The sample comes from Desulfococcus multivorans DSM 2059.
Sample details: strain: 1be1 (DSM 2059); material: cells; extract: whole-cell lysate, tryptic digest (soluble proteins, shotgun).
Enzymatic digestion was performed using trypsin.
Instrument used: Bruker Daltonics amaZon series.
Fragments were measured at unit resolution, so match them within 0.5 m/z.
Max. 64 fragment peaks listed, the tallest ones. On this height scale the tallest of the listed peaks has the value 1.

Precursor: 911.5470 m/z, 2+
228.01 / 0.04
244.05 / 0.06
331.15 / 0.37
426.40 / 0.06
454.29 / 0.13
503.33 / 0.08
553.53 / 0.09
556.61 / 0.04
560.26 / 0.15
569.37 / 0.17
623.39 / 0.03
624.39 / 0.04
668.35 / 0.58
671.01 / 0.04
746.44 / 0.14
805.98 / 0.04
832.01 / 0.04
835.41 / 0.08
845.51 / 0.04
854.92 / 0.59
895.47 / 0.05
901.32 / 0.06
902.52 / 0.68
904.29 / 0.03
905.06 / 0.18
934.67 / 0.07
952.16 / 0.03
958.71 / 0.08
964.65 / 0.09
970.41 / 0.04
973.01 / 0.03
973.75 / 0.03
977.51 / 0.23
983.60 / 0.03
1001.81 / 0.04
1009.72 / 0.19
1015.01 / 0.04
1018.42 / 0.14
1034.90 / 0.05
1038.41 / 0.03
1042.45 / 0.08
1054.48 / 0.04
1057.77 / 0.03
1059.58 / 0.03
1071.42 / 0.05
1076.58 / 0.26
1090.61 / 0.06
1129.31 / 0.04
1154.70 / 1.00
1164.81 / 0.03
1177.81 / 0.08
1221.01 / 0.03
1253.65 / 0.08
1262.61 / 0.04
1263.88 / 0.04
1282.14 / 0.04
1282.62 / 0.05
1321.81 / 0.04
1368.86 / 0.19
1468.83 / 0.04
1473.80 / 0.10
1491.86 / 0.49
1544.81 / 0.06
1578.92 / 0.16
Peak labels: {"244.05": "y2", "331.15": "y3", "426.40": "a5", "454.29": "b5", "503.33": "y5", "560.26": "y6", "569.37": "b6", "668.35": "b7", "746.44": "y7", "845.51": "y8", "902.52": "parent-H2O²⁺", "958.71": "y9", "977.51": "b10", "1057.77": "y10", "1076.58": "b11", "1154.70": "y11", "1253.65": "y12", "1368.86": "y13", "1473.80": "b15-H2O", "1491.86": "b15", "1578.92": "b16"}
Match: VLAAVDVPVIVWGTASPK
Probability: 99%
Chemical formula: C86H140N20O23
Calculated mass: 1821.0400 Da
Precursor error: +21.6 ppm
Matched intensity: 63%
Bonds covered: 11 of 17
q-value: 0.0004
Source protein: CO dehydrogenase/acetyl-CoA synthase delta subunit, TIM barrel (dsmv_0558, S7UU38)
Position in protein: 118-135
Neutral mass: 1821.079 Da
Order not shown by the fragments: V1-V5, T14-A15, P17-K18